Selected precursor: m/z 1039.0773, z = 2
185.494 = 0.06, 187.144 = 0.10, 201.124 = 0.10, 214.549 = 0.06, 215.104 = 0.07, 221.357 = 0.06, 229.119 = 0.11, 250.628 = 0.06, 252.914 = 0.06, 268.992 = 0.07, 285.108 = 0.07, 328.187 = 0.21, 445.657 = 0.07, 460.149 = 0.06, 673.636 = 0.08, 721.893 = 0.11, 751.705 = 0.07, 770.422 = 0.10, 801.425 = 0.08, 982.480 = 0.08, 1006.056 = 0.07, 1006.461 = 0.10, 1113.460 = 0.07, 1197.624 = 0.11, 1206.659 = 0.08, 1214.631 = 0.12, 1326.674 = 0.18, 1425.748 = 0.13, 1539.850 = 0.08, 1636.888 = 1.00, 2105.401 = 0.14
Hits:
- VDLIPPHVLEQWLNYLK (confidence 90%)
Mods: none
Theoretical neutral mass: 2076.1408 Da
Share of listed intensity explained: 53%
Backbone bonds with an ion: 6 of 16
Protein match: Nuclear GTP-binding protein NUG1 (NUG1, P40010)
Position in protein: 215-231
Taxon: Saccharomyces cerevisiae
Precursor neutral mass: 2076.140 Da
Fragment assignments: 201.124 -> internal DL-CO; 215.104 -> b2; 229.119 -> internal DL; 328.187 -> b3; 721.893 -> y11(2+); 770.422 -> y12(2+); 1206.659 -> y9; 1425.748 -> y11-NH3; 1539.850 -> y12; 1636.888 -> y13

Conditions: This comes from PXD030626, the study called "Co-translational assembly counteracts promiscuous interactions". Sample: Saccharomyces cerevisiae. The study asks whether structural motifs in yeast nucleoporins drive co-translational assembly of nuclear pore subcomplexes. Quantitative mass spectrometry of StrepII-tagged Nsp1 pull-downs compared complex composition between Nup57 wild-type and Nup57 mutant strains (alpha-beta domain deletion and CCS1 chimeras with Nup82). The sample: material: affinity pull-down eluate. Protease: trypsin. The instrument used was Orbitrap Fusion Lumos. The peak lists were processed by MaxQuant, which moves fragments of known charge to their 1+ m/z.